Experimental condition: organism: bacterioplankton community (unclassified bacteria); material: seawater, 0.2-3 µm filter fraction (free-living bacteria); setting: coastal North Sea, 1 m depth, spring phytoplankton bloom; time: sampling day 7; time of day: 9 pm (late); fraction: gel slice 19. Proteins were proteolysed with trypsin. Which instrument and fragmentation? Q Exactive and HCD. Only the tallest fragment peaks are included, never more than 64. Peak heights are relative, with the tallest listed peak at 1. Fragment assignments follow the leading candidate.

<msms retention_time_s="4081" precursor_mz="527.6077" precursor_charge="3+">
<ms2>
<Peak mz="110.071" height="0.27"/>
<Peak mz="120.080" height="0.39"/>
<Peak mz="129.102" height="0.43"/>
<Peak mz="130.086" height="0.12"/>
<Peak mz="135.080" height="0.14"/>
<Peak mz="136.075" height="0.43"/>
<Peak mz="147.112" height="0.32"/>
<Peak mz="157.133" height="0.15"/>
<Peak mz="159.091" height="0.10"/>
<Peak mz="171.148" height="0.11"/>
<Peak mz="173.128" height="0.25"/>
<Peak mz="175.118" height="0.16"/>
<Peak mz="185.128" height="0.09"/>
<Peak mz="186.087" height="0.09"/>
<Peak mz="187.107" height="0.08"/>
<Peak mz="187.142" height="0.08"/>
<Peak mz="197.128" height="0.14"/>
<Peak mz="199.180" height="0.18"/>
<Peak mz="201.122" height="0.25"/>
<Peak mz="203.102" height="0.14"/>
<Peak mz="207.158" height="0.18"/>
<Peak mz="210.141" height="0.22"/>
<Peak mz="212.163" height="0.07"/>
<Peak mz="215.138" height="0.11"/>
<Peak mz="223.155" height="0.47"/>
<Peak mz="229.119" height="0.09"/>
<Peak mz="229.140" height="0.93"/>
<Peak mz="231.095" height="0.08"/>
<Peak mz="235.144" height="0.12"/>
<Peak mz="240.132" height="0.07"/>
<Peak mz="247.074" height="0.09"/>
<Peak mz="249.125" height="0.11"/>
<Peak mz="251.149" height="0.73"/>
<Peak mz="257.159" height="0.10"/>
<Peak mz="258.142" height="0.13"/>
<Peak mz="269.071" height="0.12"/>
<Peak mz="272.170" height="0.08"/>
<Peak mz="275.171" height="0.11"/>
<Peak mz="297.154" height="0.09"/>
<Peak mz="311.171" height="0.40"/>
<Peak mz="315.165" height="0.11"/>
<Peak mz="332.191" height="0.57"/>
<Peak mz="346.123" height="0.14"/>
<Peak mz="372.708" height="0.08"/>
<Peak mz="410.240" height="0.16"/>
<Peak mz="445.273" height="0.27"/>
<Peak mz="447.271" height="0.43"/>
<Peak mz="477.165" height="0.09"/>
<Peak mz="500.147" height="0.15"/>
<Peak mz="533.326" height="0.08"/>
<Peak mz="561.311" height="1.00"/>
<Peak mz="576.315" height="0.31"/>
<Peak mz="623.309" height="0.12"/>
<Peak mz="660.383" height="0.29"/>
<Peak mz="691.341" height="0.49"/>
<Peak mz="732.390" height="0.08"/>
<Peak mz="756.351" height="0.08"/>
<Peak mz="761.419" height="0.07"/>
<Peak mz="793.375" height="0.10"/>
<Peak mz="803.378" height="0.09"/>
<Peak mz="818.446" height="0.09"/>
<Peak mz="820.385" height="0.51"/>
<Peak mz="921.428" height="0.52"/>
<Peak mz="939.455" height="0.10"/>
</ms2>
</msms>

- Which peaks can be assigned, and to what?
  y1 +K = 147.112; y2 +Q = 275.171; y3 +G = 332.191; y4 +I = 445.273; y5 +M = 576.315; y6 +D = 691.341; y7 +E = 820.385; y8 +T = 921.428; b2 +HI = 251.149; b4 +PV = 447.271; b5 +N = 561.311; b6 +V = 660.383; b7 +T = 761.419; y1-18 = 129.102; y1-17 = 130.086; y2-18 = 257.159; y2-17 = 258.142; y3-17 = 315.165; b7-17^2+ = 372.708; a2 = 223.155; internal VT-28 = 173.128; internal GQ = 186.087; internal PV = 197.128; internal VT = 201.122; internal TE-28 = 203.102; internal TE = 231.095; internal DM = 247.074; internal PVN = 311.171; internal TED = 346.123; internal PVNV = 410.240; internal TEDM = 477.165; immonium H = 110.071

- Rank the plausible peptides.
  HIPVNVTEDMIGQK
Match confidence: 0.99

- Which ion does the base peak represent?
  The ion at m/z 561.311 is b5, corresponding to the first 5 residues (HIPVN), charge 1+.

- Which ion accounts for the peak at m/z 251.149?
  m/z 251.149 is labelled b2, which refers to the first 2 residues (HI), charge 1+.

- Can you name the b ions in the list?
  b2, b4, b5, b6 and b7.